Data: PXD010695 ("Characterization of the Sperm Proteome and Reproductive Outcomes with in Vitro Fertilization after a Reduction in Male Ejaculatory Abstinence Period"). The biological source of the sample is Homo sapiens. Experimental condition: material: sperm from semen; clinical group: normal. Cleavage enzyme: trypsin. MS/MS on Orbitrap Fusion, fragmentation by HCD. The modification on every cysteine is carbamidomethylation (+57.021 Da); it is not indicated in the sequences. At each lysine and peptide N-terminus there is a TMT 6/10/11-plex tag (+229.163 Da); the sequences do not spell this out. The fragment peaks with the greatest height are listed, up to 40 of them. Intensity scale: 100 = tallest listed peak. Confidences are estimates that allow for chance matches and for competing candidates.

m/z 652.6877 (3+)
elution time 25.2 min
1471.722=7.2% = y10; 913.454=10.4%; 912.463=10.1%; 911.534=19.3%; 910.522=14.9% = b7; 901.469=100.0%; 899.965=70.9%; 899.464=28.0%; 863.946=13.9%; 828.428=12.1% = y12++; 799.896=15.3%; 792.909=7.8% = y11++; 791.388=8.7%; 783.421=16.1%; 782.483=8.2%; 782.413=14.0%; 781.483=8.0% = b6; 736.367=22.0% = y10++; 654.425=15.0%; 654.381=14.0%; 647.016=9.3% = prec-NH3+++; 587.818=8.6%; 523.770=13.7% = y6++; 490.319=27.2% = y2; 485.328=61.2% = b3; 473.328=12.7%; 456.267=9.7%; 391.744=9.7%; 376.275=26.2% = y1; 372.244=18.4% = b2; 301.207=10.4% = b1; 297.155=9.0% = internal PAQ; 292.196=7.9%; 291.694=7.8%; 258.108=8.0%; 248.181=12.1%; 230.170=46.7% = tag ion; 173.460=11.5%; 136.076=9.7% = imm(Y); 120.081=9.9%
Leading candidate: AALPAQELEEYNK plus a sodium ion in place of a proton (+21.982 Da), site not determined - 90%
Species: Homo sapiens | Precursor neutral mass: 1955.041 Da